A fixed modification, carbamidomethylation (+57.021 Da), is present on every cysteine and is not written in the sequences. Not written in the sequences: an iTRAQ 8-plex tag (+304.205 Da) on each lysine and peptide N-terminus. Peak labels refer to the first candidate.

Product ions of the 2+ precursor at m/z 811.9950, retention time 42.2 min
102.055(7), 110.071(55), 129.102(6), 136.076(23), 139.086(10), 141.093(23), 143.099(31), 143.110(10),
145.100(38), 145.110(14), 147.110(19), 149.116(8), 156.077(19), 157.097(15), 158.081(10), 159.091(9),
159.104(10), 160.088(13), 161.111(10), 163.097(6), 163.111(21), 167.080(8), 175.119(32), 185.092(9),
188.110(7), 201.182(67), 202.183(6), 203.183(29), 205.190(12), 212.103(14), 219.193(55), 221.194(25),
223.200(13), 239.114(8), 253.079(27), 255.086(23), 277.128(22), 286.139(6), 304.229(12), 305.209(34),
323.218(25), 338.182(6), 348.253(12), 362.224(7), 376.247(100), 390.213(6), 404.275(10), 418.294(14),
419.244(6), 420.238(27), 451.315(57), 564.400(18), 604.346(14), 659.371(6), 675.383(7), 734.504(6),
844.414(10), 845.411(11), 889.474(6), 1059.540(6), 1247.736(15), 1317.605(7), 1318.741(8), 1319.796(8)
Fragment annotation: {"451.315": "y1", "564.400": "y2", "734.504": "y4", "1247.736": "y9", "376.247": "b1", "604.346": "b3", "675.383": "b4", "889.474": "b6", "348.253": "a1", "286.139": "int(AVD)", "305.209": "cleaved tag"}
Top candidate: APMAVDAVLK
P(correct): 0.98
Formula: C59[13C]14H127N17[15N]2O19S
Calculated mass: 1621.9687 Da
Mass error: +4.2 ppm
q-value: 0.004
From protein: T-complex protein 1 subunit delta (C7M84_016261, A0A423SNI6)
Protein's organism: Penaeus vannamei
Observed mass: 1621.975 Da
Peptide ends: one end was not made by the enzyme
Order not shown by the fragments: P2-M3, V5-D6, A7-V8

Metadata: The analysed material came from Penaeus vannamei. Experimental condition: material: hepatopancreas; treatment: white spot syndrome virus infection; time: 12 h post infection. The digestion used trypsin. Mass spectrometer used: Q Exactive HF.